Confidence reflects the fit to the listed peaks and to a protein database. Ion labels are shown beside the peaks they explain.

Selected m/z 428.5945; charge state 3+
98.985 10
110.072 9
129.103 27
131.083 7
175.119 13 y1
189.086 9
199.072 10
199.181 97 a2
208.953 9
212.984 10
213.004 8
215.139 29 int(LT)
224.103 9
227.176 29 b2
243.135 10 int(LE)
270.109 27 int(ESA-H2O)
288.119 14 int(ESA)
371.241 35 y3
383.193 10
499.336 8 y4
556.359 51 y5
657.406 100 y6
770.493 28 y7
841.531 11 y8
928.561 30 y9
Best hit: ILESALTGKPVR 50%; else ILESAITGKPVR 50%
Leucine and isoleucine cannot be told apart here.

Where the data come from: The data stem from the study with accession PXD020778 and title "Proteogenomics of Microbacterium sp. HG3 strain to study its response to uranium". The sample was taken from Microbacterium sp. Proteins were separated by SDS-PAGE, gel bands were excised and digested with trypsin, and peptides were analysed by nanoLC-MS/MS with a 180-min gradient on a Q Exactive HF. Sample details: strain: HG3. enzyme=trypsin. Run on Q Exactive HF.